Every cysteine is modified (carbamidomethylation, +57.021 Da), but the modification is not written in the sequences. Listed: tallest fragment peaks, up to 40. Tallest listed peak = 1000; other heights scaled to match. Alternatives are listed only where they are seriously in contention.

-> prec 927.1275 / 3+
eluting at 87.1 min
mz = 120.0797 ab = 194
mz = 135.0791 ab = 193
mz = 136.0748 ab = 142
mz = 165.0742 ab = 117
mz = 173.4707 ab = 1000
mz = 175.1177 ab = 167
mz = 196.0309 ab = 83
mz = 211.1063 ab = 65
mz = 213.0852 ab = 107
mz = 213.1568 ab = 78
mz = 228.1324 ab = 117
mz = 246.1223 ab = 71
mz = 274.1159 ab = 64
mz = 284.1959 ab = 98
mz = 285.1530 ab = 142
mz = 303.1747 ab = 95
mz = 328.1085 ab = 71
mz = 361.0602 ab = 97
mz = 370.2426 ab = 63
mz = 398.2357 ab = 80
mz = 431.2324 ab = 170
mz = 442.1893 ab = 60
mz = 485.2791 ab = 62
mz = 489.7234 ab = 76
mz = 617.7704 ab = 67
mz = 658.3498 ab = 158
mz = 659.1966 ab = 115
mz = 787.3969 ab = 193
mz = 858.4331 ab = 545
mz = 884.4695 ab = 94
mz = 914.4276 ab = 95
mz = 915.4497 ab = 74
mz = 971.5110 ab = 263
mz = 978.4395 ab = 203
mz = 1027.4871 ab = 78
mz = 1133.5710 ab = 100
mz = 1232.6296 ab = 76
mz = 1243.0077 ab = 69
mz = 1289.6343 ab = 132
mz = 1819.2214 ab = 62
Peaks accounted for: 175.1177 (y(1) +R), 303.1747 (y(2) +Q), 431.2324 (y(3) +Q), 658.3498 (y(5) +NI), 787.3969 (y(6) +E), 858.4331 (y(7) +A), 971.5110 (y(8) +L), 1232.6296 (y(10) +NF), 1289.6343 (y(11) +G), 228.1324 (b(2) +VQ), 285.1530 (b(3) +G), 398.2357 (b(4) +L), 1027.4871 (b(10)), 211.1063 (b(2)-NH3), 370.2426 (a(4)), 213.1568 (LV internal), 120.0797 (F immonium)
Candidate sequences:
1. VQGLVDTAQDFSTQGNFLAENIQQR | firm, 99%
PTMs: none | Precursor error: +1.2 ppm | Matched intensity: 46% | Cleavages seen: 13 of 24 | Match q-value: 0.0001 | Measured neutral mass: 2778.361 Da | Stretches of unproven order: V1-Q2, V5-D10, F11-Q14, N16-F17, N21-I22

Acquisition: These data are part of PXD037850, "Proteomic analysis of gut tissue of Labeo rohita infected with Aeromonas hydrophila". Origin (species): Labeo rohita. Experimental condition: material: intestine tissue; treatment: vehicle (PBS injection); time: 48 hours post infection. The peptides result from digestion with trypsin. Fragmentation was carried out by HCD, with Orbitrap Fusion as the instrument.